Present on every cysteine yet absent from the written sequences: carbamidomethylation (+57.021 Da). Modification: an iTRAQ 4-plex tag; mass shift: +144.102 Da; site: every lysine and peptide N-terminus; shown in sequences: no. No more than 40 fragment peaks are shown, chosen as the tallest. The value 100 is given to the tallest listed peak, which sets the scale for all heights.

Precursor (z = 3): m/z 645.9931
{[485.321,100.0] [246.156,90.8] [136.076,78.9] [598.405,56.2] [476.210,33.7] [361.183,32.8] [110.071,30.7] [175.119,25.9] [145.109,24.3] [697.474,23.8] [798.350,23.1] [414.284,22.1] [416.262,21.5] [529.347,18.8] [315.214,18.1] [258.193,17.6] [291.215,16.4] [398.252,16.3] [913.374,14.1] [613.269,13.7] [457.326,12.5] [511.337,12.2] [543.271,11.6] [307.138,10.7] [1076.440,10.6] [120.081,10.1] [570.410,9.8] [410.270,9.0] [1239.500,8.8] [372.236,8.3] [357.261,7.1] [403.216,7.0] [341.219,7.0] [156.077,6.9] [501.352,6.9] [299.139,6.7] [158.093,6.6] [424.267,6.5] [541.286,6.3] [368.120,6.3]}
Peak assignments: 175.119: y1 +R, 246.156: y2 +A, 361.183: y3 +D, 476.210: y4 +N[Deamidated], 613.269: y5 +H, 307.138: y5++, 798.350: y7 +GQ, 913.374: y8 +D, 1076.440: y9 +Y, 1239.500: y10 +Y, 258.193: b1 +L, 357.261: b2 +V, 414.284: b3 +G, 485.321: b4 +A, 598.405: b5 +I, 697.474: b6 +V, 158.093: y1-NH3, 457.326: a4, 570.410: a5, 341.219: VGAI internal, 368.120: HN[Deamidated]D internal, 110.071: imm H, 136.076: imm Y, 145.109: tag ion
Match: LVGAIVYYDGQHN[Deamidated]DAR (99%)
PTMs: deamidation on N13; Molecular formula: C83[13C]3H130N23[15N]O27; Observed mass: 1934.957 Da

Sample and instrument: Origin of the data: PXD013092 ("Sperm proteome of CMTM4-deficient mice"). Taxon: Mus musculus. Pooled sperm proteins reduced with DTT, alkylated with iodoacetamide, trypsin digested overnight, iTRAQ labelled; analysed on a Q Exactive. Sample details: material: sperm; itraq mix: Cmtm4 knockout and wild type. Proteolysis: trypsin. Which instrument? Q Exactive.